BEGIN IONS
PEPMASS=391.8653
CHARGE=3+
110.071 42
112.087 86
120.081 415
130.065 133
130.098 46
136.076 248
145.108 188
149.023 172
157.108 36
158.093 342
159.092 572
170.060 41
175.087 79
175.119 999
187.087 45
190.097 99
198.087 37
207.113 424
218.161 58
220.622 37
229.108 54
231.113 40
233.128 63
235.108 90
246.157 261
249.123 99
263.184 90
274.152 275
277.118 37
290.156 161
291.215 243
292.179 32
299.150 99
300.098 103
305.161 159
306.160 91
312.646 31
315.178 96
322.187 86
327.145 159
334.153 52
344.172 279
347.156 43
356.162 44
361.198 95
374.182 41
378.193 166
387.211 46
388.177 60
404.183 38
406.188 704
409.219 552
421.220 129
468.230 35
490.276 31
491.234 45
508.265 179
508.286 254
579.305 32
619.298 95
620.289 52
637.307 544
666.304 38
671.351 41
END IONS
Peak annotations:
- y1, 175.119
- y2, 322.187
- y3, 409.219
- y4, 508.286
- y5, 671.351
- b1, 246.157
- b2, 406.188
- b4, 666.304
- y1-H2O, 157.108
- y1-NH3, 158.093
- y2-NH3, 305.161
- y4-H2O, 490.276
- b2-H2O, 388.177
- a1, 218.161
- a2, 378.193
- internal-SF-CO, 207.113
- internal-SF, 235.108
- imm. R-NH3, 112.087
- imm. F, 120.081
- imm. Y, 136.076
- intact tag, 145.108
Candidate sequences:
1) [iTRAQ4plex]-TC[Carbamidomethyl]PYVSFR [0.99]
Formula: C50[13C]3H80N13[15N]O14S | Mass error: -2.5 ppm | Bond coverage: 7 of 7 | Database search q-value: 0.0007 | Protein: Prostaglandin G/H synthase 1 (Ptgs1, P22437) | Protein positions: 576-583 | Protein's organism: Mus musculus | Measured neutral mass: 1172.574 Da | Residues the ladder does not order: none

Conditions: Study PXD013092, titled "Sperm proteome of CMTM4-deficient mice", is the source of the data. Sampled organism(s): Mus musculus. Sample conditions: material: sperm; itraq mix: Cmtm4 knockout and wild type. The sample was digested using trypsin. Analysis was carried out on Q Exactive.